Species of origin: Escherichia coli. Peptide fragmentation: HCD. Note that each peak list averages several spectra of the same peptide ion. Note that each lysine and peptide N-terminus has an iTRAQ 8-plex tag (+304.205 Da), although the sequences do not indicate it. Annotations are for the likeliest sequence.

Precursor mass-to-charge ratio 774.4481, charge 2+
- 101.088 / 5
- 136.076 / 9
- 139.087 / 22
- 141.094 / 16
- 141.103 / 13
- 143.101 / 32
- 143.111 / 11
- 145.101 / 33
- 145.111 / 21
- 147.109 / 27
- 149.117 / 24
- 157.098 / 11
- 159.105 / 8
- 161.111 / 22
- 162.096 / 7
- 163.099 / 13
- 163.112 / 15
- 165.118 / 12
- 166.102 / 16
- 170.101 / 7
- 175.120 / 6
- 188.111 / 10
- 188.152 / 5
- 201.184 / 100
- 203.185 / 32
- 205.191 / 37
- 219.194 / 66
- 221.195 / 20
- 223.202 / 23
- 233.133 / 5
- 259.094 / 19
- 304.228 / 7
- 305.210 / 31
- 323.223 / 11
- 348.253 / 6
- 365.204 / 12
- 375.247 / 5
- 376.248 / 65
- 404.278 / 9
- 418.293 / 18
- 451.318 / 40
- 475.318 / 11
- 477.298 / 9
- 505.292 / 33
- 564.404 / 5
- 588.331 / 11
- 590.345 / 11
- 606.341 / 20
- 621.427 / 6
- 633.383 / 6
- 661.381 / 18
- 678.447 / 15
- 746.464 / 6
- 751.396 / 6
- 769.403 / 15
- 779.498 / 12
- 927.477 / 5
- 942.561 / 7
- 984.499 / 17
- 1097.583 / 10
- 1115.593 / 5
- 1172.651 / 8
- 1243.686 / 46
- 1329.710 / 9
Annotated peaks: [(451.318, "y1 +K"), (564.404, "y2 +L"), (621.427, "y3 +G"), (678.447, "y4 +G"), (779.498, "y5 +T"), (942.561, "y6 +Y"), (1172.651, "y8 +ET"), (376.248, "b1 +A"), (505.292, "b2 +E"), (606.341, "b3 +T"), (769.403, "b4 +Y"), (927.477, "b6 +TG"), (984.499, "b7 +G"), (1097.583, "b8 +L"), (588.331, "b3-H2O"), (751.396, "b4-H2O"), (348.253, "a1"), (477.298, "a2"), (136.076, "Imm-Y"), (305.210, "intact tag")]
Call: AETYTGGLK
Match probability: 99%
Modified residues: only the fixed ones
Monoisotopic mass: 1546.8816 Da
From protein: Outer membrane porin C (ompC, P06996)
Species: Escherichia coli
Residues the ladder does not order: none